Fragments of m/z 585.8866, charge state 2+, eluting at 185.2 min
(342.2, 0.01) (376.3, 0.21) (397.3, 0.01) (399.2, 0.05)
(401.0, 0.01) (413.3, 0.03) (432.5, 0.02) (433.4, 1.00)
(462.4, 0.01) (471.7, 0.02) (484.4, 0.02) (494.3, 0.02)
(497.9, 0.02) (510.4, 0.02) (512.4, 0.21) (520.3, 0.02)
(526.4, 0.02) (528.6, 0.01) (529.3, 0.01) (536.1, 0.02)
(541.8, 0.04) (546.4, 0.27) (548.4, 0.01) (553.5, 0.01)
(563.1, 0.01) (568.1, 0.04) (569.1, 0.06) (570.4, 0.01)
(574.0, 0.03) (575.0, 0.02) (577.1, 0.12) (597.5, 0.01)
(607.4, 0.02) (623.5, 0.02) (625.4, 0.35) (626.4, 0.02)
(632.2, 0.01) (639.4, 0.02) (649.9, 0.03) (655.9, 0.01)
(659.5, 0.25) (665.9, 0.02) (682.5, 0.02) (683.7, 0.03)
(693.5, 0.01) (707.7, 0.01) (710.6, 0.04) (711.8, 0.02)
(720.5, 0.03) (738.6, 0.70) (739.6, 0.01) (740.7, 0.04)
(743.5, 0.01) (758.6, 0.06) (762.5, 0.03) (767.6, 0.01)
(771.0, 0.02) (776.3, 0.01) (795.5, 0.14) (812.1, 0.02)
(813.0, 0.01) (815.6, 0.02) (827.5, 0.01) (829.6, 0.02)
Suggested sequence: IDLAVLLGK[+229.1629] (prob. 99%)
Calculated mass: 1169.7587 Da
Mass error: -0.0 ppm
Intensity explained: 79%
Backbone bonds with an ion: 5 of 8
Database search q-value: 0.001
Protein match: Ubiquitin-associated protein 2-like (UBAP2L, Q14157)
Location: 282-290
Order not shown by the fragments: I1-A4
Annotated peaks: y1 = 376.3, y2 = 433.4, y3 = 546.4, y4 = 659.5, y5 = 758.6, b4 = 413.3, b5 = 512.4, b6 = 625.4, b7 = 738.6, b8 = 795.5, b5-H2O = 494.3, b6-H2O = 607.4, b7-H2O = 720.5, a7 = 710.6, parent-H2O(2+) = 577.1, b6 isotope = 626.4, b7 isotope = 739.6

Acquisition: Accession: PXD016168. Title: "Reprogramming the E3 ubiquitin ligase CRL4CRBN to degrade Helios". The analysed material came from Homo sapiens. The peptides come from proteins digested with trypsin. Instrument: Orbitrap Fusion Lumos (fragmentation by CID). Fragment masses are of low resolution, good to about 0.5 m/z.